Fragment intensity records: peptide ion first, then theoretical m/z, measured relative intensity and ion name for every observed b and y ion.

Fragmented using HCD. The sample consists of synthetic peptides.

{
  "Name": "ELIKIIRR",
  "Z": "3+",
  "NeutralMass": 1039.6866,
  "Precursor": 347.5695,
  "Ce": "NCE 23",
  "msms": [[175.119,10,"y1+"],[222.656,3,"y3++"],[243.134,6,"b2+"],[279.198,20,"y4++"],[343.245,71,"y5++"],[399.787,100,"y6++"],[433.795,5,"b7++"],[444.304,1,"y3+"],[456.329,20,"y7++"]]
}

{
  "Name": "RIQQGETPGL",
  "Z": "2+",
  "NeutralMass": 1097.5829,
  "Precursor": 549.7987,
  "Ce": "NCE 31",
  "msms": [[132.102,4,"y1+"],[189.123,3,"y2+"],[270.192,2,"b2+"],[286.176,100,"y3+"],[387.224,8,"y4+"],[398.251,7,"b3+"],[407.214,3,"b7++"],[526.310,6,"b4+"],[583.331,7,"b5+"],[712.374,42,"b6+"],[813.421,96,"b7+"],[967.496,11,"b9+"]]
}

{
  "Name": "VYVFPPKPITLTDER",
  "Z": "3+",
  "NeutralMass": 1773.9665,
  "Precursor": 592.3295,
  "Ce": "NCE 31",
  "msms": [[175.119,11,"y1+"],[263.139,36,"b2+"],[304.162,26,"y2+"],[362.207,11,"b3+"],[472.756,3,"y8++"],[509.276,1,"b4+"],[520.236,6,"y4+"],[536.803,3,"y9++"],[585.330,6,"y10++"],[633.320,4,"y5+"],[633.856,100,"y11++"],[707.390,19,"y12++"],[734.368,7,"y6+"],[756.925,5,"y13++"],[838.456,5,"y14++"],[847.452,2,"y7+"],[944.505,26,"y8+"],[1072.600,2,"y9+"],[1142.661,2,"b10+"],[1169.652,17,"y10+"],[1266.705,4,"y11+"]]
}

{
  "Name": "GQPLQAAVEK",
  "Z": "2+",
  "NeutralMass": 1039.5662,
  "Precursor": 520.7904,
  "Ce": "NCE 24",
  "msms": [[186.087,28,"b2+"],[428.250,100,"y8++"],[446.261,1,"y4+"],[517.298,3,"y5+"],[645.357,7,"y6+"],[758.441,3,"y7+"],[855.493,69,"y8+"]]
}

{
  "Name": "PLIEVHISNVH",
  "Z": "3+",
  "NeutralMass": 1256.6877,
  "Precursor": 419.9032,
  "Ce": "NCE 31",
  "msms": [[156.077,100,"y1+"],[211.144,32,"b2+"],[255.145,10,"y2+"],[324.228,7,"b3+"],[345.203,14,"b6++"],[353.685,38,"y6++"],[369.188,5,"y3+"],[401.745,3,"b7++"],[403.219,21,"y7++"],[445.261,3,"b8++"],[453.271,19,"b4+"],[456.220,40,"y4+"],[467.741,16,"y8++"],[524.283,28,"y9++"],[569.304,31,"y5+"],[580.825,19,"y10++"],[689.398,6,"b6+"],[706.363,24,"y6+"],[802.482,2,"b7+"],[805.432,8,"y7+"],[934.474,10,"y8+"]]
}

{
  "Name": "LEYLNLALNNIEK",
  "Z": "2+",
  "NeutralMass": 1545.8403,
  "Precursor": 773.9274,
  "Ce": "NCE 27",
  "msms": [[147.113,6,"y1+"],[243.134,63,"b2+"],[276.155,10,"y2+"],[389.239,4,"y3+"],[406.197,55,"b3+"],[503.282,8,"y4+"],[519.281,9,"b4+"],[617.325,29,"y5+"],[633.324,13,"b5+"],[652.864,7,"y11++"],[730.409,50,"y6+"],[746.408,11,"b6+"],[801.446,100,"y7+"],[817.445,5,"b7+"],[914.531,40,"y8+"],[930.529,2,"b8+"],[1028.573,86,"y9+"],[1141.658,34,"y10+"],[1158.615,2,"b10+"],[1271.699,2,"b11+"],[1304.721,35,"y11+"],[1433.763,4,"y12+"]]
}

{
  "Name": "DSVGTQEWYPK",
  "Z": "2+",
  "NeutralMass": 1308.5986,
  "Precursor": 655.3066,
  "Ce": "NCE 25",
  "msms": [[147.113,5,"y1+"],[203.066,18,"b2+"],[244.166,55,"y2+"],[302.135,7,"b3+"],[359.156,8,"b4+"],[407.229,25,"y3+"],[425.708,1,"y6++"],[460.204,4,"b5+"],[476.232,4,"y7++"],[504.743,2,"y8++"],[554.277,26,"y9++"],[588.262,2,"b6+"],[593.308,9,"y4+"],[597.793,1,"y10++"],[717.305,3,"b7+"],[722.351,14,"y5+"],[850.409,19,"y6+"],[903.384,4,"b8+"],[951.457,20,"y7+"],[1008.479,100,"y8+"],[1066.448,7,"b9+"],[1107.547,8,"y9+"]]
}

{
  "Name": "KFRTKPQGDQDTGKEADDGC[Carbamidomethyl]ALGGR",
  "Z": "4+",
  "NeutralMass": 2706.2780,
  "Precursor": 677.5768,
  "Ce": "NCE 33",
  "msms": [[175.119,13,"y1+"],[289.162,32,"y3+"],[379.737,5,"b6++"],[402.246,24,"y4+"],[432.272,8,"b3+"],[443.767,5,"b7++"],[472.277,3,"b8++"],[473.283,34,"y5+"],[529.791,21,"b9++"],[572.960,24,"b15+++"],[593.820,8,"b10++"],[596.639,45,"b16+++"],[633.314,21,"y6+"],[634.982,32,"b17+++"],[651.333,34,"b11++"],[661.414,29,"b5+"],[673.324,76,"b18+++"],[682.964,8,"y20+++"],[690.335,100,"y7+"],[692.331,13,"b19+++"],[701.857,18,"b12++"],[703.820,16,"y14++"],[730.368,50,"b13++"],[759.345,8,"y22+++"],[761.334,5,"y15++"],[794.416,21,"b14++"],[805.362,74,"y8+"],[858.937,8,"b15++"],[894.455,5,"b16++"],[920.389,37,"y9+"],[951.969,5,"b17++"],[991.426,26,"y10+"],[1120.469,16,"y11+"]]
}